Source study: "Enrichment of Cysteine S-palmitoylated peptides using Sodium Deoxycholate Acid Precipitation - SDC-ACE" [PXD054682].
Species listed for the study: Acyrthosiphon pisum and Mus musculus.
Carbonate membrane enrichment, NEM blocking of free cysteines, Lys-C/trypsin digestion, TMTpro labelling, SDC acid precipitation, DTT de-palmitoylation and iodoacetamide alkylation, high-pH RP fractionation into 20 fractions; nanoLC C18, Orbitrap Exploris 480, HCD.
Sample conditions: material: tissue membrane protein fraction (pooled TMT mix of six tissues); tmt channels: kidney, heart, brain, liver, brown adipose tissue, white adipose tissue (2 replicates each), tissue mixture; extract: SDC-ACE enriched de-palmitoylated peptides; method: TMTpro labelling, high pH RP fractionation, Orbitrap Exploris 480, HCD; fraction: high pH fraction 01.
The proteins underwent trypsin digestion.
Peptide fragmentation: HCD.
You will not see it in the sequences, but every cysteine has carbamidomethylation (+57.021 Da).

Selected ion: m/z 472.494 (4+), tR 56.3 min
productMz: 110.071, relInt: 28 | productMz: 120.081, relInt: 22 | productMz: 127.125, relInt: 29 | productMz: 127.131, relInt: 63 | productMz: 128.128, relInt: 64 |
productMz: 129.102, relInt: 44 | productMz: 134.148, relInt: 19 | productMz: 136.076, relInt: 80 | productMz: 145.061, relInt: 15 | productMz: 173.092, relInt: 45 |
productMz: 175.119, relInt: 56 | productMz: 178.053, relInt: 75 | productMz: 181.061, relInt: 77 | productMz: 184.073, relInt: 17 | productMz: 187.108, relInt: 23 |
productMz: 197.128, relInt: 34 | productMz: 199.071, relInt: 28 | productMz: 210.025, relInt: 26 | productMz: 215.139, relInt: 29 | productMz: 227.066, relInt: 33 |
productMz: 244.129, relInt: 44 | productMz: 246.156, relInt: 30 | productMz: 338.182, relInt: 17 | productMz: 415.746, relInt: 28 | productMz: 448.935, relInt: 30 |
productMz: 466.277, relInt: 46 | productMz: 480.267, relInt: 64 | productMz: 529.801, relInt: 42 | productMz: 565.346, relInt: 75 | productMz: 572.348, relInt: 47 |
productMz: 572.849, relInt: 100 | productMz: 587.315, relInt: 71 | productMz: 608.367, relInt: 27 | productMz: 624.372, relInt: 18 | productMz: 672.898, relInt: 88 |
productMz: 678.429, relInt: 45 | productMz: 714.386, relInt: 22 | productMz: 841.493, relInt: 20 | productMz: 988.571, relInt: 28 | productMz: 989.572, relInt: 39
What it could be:
1. (pyro)-QDDGGSPIRHYLVKYR (prob. 99%)
Elemental formula: C84H127N25O25 | Calculated monoisotopic mass: 1885.9435 Da | Bond coverage: 9 of 15 | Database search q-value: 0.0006 | Neutral mass: 1885.947 Da
Peaks accounted for: {"110.071": "imm(H)", "136.076": "imm(Y)", "175.119": "y(1)", "199.071": "a(2)", "227.066": "b(2)", "338.182": "y(2)", "448.935": "y(10)+++", "466.277": "y(3)", "565.346": "y(4)", "624.372": "y(9)++", "672.898": "y(10)++", "678.429": "y(5)", "841.493": "y(6)"}